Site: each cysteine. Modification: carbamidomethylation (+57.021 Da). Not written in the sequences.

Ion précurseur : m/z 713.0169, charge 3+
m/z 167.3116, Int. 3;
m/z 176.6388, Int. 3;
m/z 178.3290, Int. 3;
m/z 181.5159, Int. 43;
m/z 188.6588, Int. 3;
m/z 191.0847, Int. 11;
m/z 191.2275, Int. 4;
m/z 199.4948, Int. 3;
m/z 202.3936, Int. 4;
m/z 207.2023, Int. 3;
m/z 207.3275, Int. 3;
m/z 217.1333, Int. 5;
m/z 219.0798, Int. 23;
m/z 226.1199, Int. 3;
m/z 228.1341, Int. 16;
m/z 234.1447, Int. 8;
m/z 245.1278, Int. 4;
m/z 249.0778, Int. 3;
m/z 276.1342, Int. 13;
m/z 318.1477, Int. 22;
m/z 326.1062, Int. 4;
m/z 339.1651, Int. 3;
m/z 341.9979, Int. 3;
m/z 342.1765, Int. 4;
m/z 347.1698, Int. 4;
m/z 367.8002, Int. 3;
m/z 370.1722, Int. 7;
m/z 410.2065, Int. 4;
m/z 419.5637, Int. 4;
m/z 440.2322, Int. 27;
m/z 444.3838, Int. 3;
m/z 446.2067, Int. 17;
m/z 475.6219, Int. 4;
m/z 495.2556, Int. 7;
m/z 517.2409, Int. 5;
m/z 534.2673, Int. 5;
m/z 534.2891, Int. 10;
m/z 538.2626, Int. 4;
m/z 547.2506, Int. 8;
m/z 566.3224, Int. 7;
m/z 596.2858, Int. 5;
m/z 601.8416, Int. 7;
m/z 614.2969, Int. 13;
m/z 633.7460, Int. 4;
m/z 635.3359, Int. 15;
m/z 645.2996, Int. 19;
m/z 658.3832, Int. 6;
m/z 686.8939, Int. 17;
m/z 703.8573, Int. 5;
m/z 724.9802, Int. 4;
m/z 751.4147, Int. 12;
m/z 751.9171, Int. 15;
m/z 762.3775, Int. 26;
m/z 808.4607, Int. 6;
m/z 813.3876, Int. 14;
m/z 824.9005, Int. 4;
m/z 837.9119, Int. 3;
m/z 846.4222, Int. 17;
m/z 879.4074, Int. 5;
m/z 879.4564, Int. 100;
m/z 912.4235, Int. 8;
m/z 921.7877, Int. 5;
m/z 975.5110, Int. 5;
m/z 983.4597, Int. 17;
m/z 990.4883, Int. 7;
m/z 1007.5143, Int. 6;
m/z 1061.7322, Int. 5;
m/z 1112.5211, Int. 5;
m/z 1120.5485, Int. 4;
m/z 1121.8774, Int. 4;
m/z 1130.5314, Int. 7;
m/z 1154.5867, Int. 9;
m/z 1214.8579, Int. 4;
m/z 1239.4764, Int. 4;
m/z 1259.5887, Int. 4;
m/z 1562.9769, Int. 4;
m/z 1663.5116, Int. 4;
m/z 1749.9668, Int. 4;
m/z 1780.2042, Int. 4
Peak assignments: 191.0847: a2, 217.1333: int(PF-CO), 219.0798: b2, 226.1199: int(QP), 228.1341: int(VQ), 234.1447: y2, 245.1278: int(PF), 276.1342: int(FQ), 318.1477: b3, 347.1698: int(AFQ), 370.1722: int(PGSGA), 410.2065: int(PAPGS), 440.2322: y8 2+, 446.2067: b4, 495.2556: y9-H2O 2+, 517.2409: int(PGSGAF), 534.2891: y5, 547.2506: int(PFTSN), 596.2858: b6-H2O, 614.2969: b6, 635.3359: y6, 762.3775: y15 2+, 837.9119: y17-NH3 2+, 846.4222: y17 2+, 879.4564: y8, 912.4235: b10, 983.4597: b11, 990.4883: y9-NH3, 1007.5143: y9, 1112.5211: b12-H2O, 1130.5314: b12, 1154.5867: y10
Top hit: SMVQPAPGSGAFQPFTSNVSK
Estimated confidence: 0.99
Modifications: none | Formula: C94H145N25O30S | Calculated monoisotopic mass: 2136.0310 Da | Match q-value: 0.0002 | Precursor neutral mass: 2136.029 Da | Residues the ladder does not order: S1-M2, P5-A6, P7-G10, P14-F15, S17-V19, S20-K21

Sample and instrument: Organism of origin: Chlamydomonas reinhardtii. Recorded for this sample: strain: CC-4422 (dhc1b-3, mt+); genotype: dhc1b-3 temperature-sensitive dynein-2 heavy chain mutant; material: cilia; treatment: 34 °C for 10 hours, in situ DSSO cross-linking; medium: Tris-acetate-phosphate (TAP); extract: DSSO cross-linked peptides, size exclusion chromatography fraction; fraction: SEC C4. The proteins were cleaved with trypsin. Data were collected on Orbitrap Eclipse.